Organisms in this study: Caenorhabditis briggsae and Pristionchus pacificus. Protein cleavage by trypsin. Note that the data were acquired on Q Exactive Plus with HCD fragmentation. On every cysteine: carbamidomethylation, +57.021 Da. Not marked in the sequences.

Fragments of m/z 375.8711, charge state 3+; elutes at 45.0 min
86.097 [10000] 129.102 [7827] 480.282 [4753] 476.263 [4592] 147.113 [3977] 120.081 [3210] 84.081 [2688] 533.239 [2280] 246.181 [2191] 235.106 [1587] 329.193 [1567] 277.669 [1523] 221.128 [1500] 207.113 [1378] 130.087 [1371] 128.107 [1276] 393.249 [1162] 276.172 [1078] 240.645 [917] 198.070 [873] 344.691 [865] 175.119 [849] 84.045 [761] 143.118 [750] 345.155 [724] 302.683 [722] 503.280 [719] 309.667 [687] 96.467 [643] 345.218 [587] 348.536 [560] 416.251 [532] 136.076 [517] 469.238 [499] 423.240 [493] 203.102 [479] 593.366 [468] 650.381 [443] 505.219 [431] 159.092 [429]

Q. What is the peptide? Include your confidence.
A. M[+15.9949]KEAGLSFVK (prob. 99%)

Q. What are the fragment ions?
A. immonium E-H2O = 84.045, immonium K-NH3 = 84.081, immonium L/I = 86.097, immonium F = 120.081, y1-H2O = 129.102, y1-NH3 = 130.087, y1 = 147.113, int(SF-CO) = 207.113, int(SF) = 235.106, y4²⁺ = 240.645, y2 = 246.181, y3 = 393.249, b5-CH4SO = 469.238, y4 = 480.282, b5 = 533.239, y5 = 593.366, y6 = 650.381